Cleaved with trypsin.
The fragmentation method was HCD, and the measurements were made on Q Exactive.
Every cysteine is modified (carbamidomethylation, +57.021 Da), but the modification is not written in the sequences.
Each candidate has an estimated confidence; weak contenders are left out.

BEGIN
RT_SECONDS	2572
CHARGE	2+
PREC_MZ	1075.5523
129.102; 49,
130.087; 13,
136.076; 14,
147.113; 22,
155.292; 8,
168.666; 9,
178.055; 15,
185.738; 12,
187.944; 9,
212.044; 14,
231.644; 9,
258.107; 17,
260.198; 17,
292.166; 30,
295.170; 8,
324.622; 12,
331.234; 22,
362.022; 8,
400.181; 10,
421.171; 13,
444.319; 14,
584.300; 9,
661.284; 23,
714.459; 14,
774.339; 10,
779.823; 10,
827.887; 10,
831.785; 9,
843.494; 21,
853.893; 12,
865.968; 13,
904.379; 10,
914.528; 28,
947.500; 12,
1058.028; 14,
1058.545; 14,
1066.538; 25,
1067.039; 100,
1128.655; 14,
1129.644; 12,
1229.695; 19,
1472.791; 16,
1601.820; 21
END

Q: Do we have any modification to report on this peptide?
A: The answer is no.

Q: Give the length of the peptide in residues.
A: It contains 19 residues.

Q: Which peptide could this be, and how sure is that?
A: QEYKENETTLAEAQALAIK
Posterior probability: 99%
Also possible: none in contention

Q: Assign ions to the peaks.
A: 147.11 (y1 +K), 260.20 (y2 +I), 331.23 (y3 +A), 444.32 (y4 +L), 714.46 (y7 +AQA), 843.49 (y8 +E), 914.53 (y9 +A), 1128.66 (y11 +TL), 1229.70 (y12 +T), 1472.79 (y14 +NE), 1601.82 (y15 +E), 258.11 (b2 +QE), 421.17 (b3 +Y), 853.89 (b15²⁺), 129.10 (y1-H2O), 130.09 (y1-NH3), 661.28 (b5-NH3), 774.34 (b6-H2O), 904.38 (b7-NH3), 1066.54 (parent-H2O²⁺), 1067.04 (parent-NH3²⁺), 292.17 (internal YK), 400.18 (internal AEAQ), 136.08 (imm. Y)